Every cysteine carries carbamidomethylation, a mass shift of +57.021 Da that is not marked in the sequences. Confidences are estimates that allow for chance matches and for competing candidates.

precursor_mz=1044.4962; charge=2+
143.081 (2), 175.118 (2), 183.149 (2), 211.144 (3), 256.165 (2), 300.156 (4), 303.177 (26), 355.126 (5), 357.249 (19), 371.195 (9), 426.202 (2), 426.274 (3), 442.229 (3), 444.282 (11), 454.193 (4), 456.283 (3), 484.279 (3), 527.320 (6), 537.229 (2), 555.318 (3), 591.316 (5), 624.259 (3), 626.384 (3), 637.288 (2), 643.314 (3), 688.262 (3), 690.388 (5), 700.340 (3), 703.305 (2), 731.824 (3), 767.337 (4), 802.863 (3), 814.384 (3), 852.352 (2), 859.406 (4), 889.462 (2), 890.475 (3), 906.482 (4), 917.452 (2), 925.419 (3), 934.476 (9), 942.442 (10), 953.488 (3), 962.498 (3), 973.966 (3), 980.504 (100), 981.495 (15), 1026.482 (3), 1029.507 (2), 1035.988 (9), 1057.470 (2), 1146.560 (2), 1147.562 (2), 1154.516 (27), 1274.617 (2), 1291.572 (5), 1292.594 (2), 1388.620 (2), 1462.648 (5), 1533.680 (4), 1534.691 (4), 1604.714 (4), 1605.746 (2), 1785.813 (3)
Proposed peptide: AALDLAAGNHPDQGGGPGADQR
Assignment confidence: 99%
Lower-ranked matches: none in contention
Modifications: none | Calculated monoisotopic mass: 2086.9780 Da | Intensity explained: 46% | Bond coverage: 16 of 21 | Neutral mass: 2086.978 Da | Stretches of unproven order: P17-D20
Peaks accounted for: 1154.52 y12, 303.18 y2, 942.44 y10, 1035.99 parent-NH3++, 371.20 b4, 934.48 b10, 527.32 a6, 1291.57 y13, 1462.65 y15, 859.41 y18++, 767.34 y16++, 1534.69 y16 M+1, 300.16 internal ALD, 906.48 a10, 1604.71 y17, 1533.68 y16, 731.82 y15++, 700.34 y7, 555.32 b6, 814.38 y9, 1785.81 b20, 643.31 y6, 925.42 y10-NH3, 802.86 y17++, 484.28 b5, 456.28 a5, 1057.47 y11, 175.12 y1, 1147.56 b12 M+1, 1146.56 b12, 917.45 b10-NH3, 1274.62 b13, 143.08 b2, 703.31 y14++, 637.29 y13-H2O++, 256.17 b3

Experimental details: Sample details: run type: standard. The fragments were produced by HCD. Source: synthetic peptides.